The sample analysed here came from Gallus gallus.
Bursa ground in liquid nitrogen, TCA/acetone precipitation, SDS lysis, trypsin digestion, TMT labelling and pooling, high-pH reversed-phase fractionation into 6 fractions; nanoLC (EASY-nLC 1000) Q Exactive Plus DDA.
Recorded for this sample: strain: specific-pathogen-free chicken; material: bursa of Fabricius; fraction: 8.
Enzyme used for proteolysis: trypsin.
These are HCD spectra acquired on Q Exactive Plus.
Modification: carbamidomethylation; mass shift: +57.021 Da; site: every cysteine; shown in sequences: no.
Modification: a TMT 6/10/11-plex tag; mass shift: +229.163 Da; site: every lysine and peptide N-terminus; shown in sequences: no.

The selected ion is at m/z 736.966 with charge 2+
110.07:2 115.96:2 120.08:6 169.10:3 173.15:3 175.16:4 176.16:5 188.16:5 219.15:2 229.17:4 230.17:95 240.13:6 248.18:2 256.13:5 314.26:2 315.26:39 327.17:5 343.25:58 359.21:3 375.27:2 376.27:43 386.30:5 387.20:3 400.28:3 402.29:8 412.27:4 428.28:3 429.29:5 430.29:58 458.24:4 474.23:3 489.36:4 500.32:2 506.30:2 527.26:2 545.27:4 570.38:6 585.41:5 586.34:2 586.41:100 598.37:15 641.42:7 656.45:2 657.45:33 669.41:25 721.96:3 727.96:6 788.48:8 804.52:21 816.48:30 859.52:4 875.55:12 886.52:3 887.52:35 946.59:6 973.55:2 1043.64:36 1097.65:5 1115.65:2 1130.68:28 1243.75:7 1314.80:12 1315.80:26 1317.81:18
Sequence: ISPAAFAPLK 0.99
PTMs: only the fixed ones | Formula: C65[13C]8H119N13[15N]2O16 | Calculated monoisotopic mass: 1471.9168 Da | Share of listed intensity explained: 83% | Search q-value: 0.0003 | Protein match: Decorin (DCN, P28675) | Protein's organism: Gallus gallus | Neutral mass: 1471.917 Da | Order taken from the database: none
Peak assignments:
| m/z | ion |
|---|---|
| 120.08 | imm. F |
| 169.10 | PA internal |
| 230.17 | intact tag |
| 240.13 | PAA internal |
| 256.13 | SPA internal |
| 315.26 | a1 |
| 327.17 | SPAA internal |
| 343.25 | b1 |
| 376.27 | y1 |
| 387.20 | PAAF internal |
| 402.29 | a2 |
| 412.27 | b2-H2O |
| 430.29 | b2 |
| 458.24 | PAAFA internal |
| 489.36 | y2 |
| 570.38 | a4 |
| 586.41 | y3 |
| 598.37 | b4 |
| 641.42 | a5 |
| 657.45 | y4 |
| 669.41 | b5 |
| 727.96 | parent-H2O^2 |
| 788.48 | a6 |
| 804.52 | y5 |
| 816.48 | b6 |
| 859.52 | a7 |
| 875.55 | y6 |
| 887.52 | b7 |
| 946.59 | y7 |
| 1043.64 | y8 |
| 1097.65 | b9 |
| 1130.68 | y9 |